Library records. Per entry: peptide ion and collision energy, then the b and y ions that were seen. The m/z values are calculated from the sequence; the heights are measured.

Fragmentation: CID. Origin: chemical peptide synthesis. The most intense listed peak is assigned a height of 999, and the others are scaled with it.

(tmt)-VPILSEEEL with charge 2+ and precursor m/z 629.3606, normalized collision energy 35
'261.145' '182' = y2
'329.239' '636' = b1
'390.187' '91' = y3
'426.291' '272' = b2
'519.230' '182' = y4
'539.375' '727' = b3
'606.262' '545' = y5
'652.460' '999' = b4
'719.346' '454' = y6
'739.492' '454' = b5
'868.534' '727' = b6
'929.483' '454' = y8
'997.577' '818' = b7
'1126.619' '182' = b8

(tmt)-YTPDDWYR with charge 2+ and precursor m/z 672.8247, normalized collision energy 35
'338.182' '30' = y2
'377.661' '10' = y5++
'393.234' '130' = b1
'476.712' '60' = y7++
'494.281' '180' = b2
'524.262' '999' = y3
'639.289' '589' = y4
'706.361' '559' = b4
'754.315' '20' = y5
'821.388' '919' = b5
'851.368' '130' = y6
'952.416' '130' = y7
'1007.467' '120' = b6
'1170.531' '90' = b7

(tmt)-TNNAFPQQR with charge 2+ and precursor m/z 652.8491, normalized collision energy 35
'303.178' '70' = y2
'331.218' '90' = b1
'338.182' '40' = y5++
'431.236' '40' = y3
'445.261' '60' = b2
'487.744' '40' = y8++
'528.289' '430' = y4
'559.304' '260' = b3
'630.341' '819' = b4
'675.357' '180' = y5
'746.394' '150' = y6
'777.409' '999' = b5
'860.437' '120' = y7
'874.462' '20' = b6
'974.480' '220' = y8
'1002.521' '160' = b7
'1130.579' '160' = b8

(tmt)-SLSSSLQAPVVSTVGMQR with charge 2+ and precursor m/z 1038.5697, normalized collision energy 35
'317.202' '60' = b1
'430.286' '100' = b2
'491.239' '100' = y4
'517.318' '130' = b3
'572.811' '10' = y11++
'590.308' '40' = y5
'604.350' '140' = b4
'691.382' '370' = b5
'693.382' '20' = y13++
'778.388' '300' = y7
'780.414' '30' = y15++
'804.466' '310' = b6
'823.930' '20' = y16++
'877.456' '180' = y8
'932.525' '849' = b7
'976.524' '60' = y9
'1003.562' '949' = b8
'1073.577' '999' = y10
'1100.615' '30' = b9
'1144.614' '559' = y11
'1199.683' '160' = b10
'1272.673' '300' = y12
'1298.752' '180' = b11
'1385.784' '180' = b12
'1472.789' '120' = y14
'1486.831' '20' = b13
'1559.821' '140' = y15
'1585.900' '40' = b14
'1642.921' '20' = b15
'1646.853' '110' = y16
'1759.937' '50' = y17
'1773.962' '10' = b16
'1902.020' '20' = b17

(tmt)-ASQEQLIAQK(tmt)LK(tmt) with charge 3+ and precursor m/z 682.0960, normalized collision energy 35
'301.207' '230' = b1
'376.276' '653' = y1
'388.239' '154' = b2
'423.812' '154' = y3++
'487.842' '307' = y4++
'489.360' '730' = y2
'516.298' '307' = b3
'523.360' '884' = y5++
'579.902' '500' = y6++
'636.444' '307' = y7++
'645.341' '423' = b4
'700.474' '269' = y8++
'764.995' '423' = y9++
'773.399' '692' = b5
'778.464' '845' = b10++
'829.024' '230' = y10++
'835.006' '538' = b11++
'846.618' '423' = y3
'872.540' '999' = y11++
'886.483' '730' = b6
'974.676' '307' = y4
'999.567' '461' = b7
'1045.713' '692' = y5
'1070.604' '230' = b8
'1158.797' '192' = y6
'1198.663' '154' = b9
'1271.881' '38' = y7

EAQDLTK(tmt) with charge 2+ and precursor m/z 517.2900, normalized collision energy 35
'329.146' '40' = b3
'376.276' '559' = y1
'417.250' '140' = y5++
'444.173' '40' = b4
'477.323' '999' = y2
'557.257' '290' = b5
'590.407' '90' = y3
'658.304' '150' = b6
'705.434' '120' = y4
'833.493' '10' = y5

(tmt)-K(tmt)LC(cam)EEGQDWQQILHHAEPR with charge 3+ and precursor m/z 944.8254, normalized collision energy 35
'272.172' '90' = y2
'373.688' '30' = y6++
'401.214' '30' = y3
'430.230' '30' = y7++
'430.775' '10' = b3++
'472.251' '100' = y4
'486.772' '10' = y8++
'495.296' '60' = b4++
'550.802' '40' = y9++
'559.818' '80' = b5++
'587.428' '60' = b1
'588.328' '30' = b6++
'609.310' '300' = y5
'614.831' '70' = y10++
'652.358' '60' = b7++
'700.512' '70' = b2
'707.871' '260' = y11++
'709.871' '490' = b8++
'746.369' '330' = y6
'765.384' '60' = y12++
'802.911' '80' = b9++
'829.413' '90' = y13++
'857.924' '100' = y14++
'859.453' '300' = y7
'860.543' '170' = b3
'866.940' '150' = b10++
'922.445' '130' = y15++
'930.969' '230' = b11++
'972.537' '120' = y8
'986.967' '20' = y16++
'987.511' '350' = b12++
'989.585' '40' = b4
'1044.053' '320' = b13++
'1066.982' '10' = y17++
'1100.596' '130' = y9
'1112.583' '260' = b14++
'1118.628' '60' = b5
'1123.524' '10' = y18++
'1175.649' '10' = b6
'1181.112' '190' = b15++
'1216.631' '190' = b16++
'1228.655' '70' = y10
'1281.152' '999' = b17++
'1303.708' '90' = b7
'1329.679' '100' = b18++
'1414.734' '90' = y11
'1418.735' '200' = b8
'1604.814' '20' = b9
'1714.841' '40' = y14
'1732.873' '50' = b10
'1974.016' '10' = b12

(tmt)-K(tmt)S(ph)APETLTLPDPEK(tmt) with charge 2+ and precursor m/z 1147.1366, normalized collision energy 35
'376.276' '100' = y1
'505.318' '10' = y2
'514.795' '20' = y7++
'587.428' '50' = b1
'602.371' '999' = y3
'814.451' '230' = y5
'825.464' '20' = b3
'846.455' '10' = b11++
'927.535' '70' = y6
'959.502' '90' = b13++
'1028.583' '60' = y7
'1051.559' '30' = b5
'1242.714' '30' = y9
'1265.691' '20' = b7
'1468.810' '100' = y11
'1479.822' '50' = b9
'1539.847' '50' = y12
'1576.875' '20' = b10
'1691.902' '390' = b11
'1917.997' '10' = b13